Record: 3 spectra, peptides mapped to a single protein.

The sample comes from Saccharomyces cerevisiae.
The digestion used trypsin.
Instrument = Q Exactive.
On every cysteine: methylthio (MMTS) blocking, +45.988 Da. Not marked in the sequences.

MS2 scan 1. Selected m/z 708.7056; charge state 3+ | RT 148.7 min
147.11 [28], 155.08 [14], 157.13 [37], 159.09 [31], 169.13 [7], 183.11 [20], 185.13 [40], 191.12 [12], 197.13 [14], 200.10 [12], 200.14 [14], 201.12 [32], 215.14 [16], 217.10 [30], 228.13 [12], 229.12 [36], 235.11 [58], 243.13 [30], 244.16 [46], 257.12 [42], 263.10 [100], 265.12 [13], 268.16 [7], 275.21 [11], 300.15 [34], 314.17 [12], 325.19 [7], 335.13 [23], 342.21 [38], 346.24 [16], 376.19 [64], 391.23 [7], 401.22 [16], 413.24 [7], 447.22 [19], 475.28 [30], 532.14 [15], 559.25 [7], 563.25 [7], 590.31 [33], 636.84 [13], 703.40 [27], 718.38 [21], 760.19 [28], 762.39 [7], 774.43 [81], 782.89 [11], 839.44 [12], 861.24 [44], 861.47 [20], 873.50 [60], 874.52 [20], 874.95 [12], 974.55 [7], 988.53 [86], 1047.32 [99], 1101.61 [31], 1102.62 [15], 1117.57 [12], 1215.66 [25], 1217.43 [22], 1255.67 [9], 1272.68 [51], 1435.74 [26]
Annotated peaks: y1+ at 147.11 | y2+ at 275.21 | y3+ at 346.24 | y4+ at 475.28 | y5+ at 590.31 | y6+ at 703.40 | y7+ at 774.43 | y8+ at 873.50 | y9+ at 988.53 | y10+ at 1101.61 | y11+ at 1215.66 | y12+ at 1272.68 | y12++ at 636.84 | y13+ at 1435.74 | y13++ at 718.38 | y14++ at 782.89 | y15++ at 839.44 | y16++ at 874.95 | b2+ at 263.10 | b3+ at 376.19 | b4+ at 447.22 | a2+ at 235.11 | int LA-CO at 157.13 | int LA at 185.13 | int AK at 200.14 | int DL-CO at 201.12 | int LE-CO at 215.14 | int NL at 228.13 | int DL at 229.12 | int LE at 243.13 | int DLA at 300.15 | int ALE at 314.17 | int YGN at 335.13 | int DLAL at 413.24
Top hit: FDLALEYGNLDVALDEAKK
Probability: 0.90
Lower-ranked matches: none

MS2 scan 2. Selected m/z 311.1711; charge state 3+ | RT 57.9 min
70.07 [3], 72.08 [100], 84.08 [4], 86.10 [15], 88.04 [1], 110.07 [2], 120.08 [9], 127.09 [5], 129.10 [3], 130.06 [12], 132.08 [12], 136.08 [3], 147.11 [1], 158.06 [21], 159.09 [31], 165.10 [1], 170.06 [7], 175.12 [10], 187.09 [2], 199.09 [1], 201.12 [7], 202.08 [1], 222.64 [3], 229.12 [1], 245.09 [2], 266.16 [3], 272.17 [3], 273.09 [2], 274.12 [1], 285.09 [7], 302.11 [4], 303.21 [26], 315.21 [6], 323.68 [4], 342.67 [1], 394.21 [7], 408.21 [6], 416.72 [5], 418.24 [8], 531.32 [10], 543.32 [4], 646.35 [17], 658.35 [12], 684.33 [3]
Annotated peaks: y1+ at 175.12 | y2+ at 303.21 | y3+ at 418.24 | y4+ at 531.32 | y4++ at 266.16 | y5+ at 646.35 | y5++ at 323.68 | y6++ at 416.72 | y6-NH3++ at 408.21 | int DL-CO at 201.12 | int DL at 229.12 | int WD-CO at 274.12 | int WD at 302.11 | Imm-V at 72.08 | Imm-K-NH3 at 84.08 | Imm-L/I at 86.10 | Imm-D at 88.04 | Imm-W at 159.09
Top hit: VWDLDKR
Probability: 0.99
Lower-ranked matches: none

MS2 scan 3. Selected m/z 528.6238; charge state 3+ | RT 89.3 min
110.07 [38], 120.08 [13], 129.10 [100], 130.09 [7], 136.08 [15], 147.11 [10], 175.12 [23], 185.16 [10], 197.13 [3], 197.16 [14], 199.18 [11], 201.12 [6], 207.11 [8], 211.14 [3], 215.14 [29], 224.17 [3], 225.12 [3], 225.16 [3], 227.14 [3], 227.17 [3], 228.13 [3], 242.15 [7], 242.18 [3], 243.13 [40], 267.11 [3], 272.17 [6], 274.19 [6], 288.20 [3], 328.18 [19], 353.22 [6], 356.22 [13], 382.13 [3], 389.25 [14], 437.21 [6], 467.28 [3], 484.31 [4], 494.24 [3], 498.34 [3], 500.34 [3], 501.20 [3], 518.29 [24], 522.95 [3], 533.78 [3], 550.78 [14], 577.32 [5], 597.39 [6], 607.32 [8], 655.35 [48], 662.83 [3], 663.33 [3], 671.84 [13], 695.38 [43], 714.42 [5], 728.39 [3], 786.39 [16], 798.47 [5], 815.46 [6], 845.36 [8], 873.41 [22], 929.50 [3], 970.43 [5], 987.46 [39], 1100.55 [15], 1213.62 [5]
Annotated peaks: y1+ at 175.12 | y2+ at 288.20 | y3+ at 389.25 | y4+ at 518.29 | y5+ at 655.35 | y5++ at 328.18 | y6+ at 786.39 | y7+ at 873.41 | y7++ at 437.21 | y8+ at 987.46 | y8++ at 494.24 | y9+ at 1100.55 | y9++ at 550.78 | y10+ at 1213.62 | y10++ at 607.32 | y11++ at 671.84 | y12++ at 728.39 | b2+ at 242.18 | b4+ at 484.31 | b5+ at 597.39 | b6++ at 356.22 | b7+ at 798.47 | b8+ at 929.50 | b9++ at 533.78 | y8-NH3+ at 970.43 | y11-H2O++ at 662.83 | y11-NH3++ at 663.33 | b2-H2O+ at 224.17 | b2-NH3+ at 225.16 | b3-H2O+ at 353.22 | b4-NH3+ at 467.28 | precursor-NH3+++ at 522.95 | int TI-H2O at 197.13 | int LI-CO at 199.18 | int TI at 215.14 | int LE-H2O at 225.12 | int LI at 227.17 | int IN at 228.13 | int LE at 243.13 | int HE at 267.11 | Imm-H at 110.07
Top hit: KLELINSMHETIR
Probability: 0.99
Lower-ranked matches: none

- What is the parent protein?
  Coatomer subunit alpha (COP1, P53622).

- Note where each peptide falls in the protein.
  VWDLDKR (279-285), KLELINSMHETIR (521-533), FDLALEYGNLDVALDEAKK (653-671).

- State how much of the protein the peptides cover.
  39 of the 1201 residues, or 3%.